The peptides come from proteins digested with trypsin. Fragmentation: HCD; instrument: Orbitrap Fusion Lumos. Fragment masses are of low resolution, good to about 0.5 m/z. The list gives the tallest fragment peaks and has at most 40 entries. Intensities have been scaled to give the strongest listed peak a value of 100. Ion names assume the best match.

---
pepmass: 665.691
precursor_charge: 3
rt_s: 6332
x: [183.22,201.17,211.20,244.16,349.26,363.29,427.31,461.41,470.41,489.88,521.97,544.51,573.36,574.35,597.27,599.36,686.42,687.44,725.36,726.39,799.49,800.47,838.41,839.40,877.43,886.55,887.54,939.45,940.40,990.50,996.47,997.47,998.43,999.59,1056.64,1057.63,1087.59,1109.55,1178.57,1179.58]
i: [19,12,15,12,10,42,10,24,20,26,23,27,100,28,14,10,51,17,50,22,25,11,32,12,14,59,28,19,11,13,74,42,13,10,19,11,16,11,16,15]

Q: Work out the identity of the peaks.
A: y3 +SEK (363.29), y5 +PL (573.36), y6 +L (686.42), y7 +L (799.49), y8 +S (886.55), y10 +GL (1056.64), b4 (597.27), b5 +Q (725.36), b6 +L (838.41), b7 +T (939.45), b7^2+ (470.41), b8 +G (996.47), b9 +L (1109.55), b8-H2O^2+ (489.88), b10-H2O (1178.57), a1 (201.17), y5 isotope (574.35), y6 isotope (687.44), b5 isotope (726.39), y7 isotope (800.47), b6 isotope (839.40), y8 isotope (887.54), b7 isotope (940.40), b8 isotope (997.47), y10 isotope (1057.63), b10-H2O isotope (1179.58)

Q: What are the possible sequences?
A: C[+125.0477]RPDQLTGLSLLPLSEK - very high, 99%

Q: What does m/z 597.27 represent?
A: Assignment for m/z 597.27: b4, i.e. the first 4 residues (CRPD), charge 1+.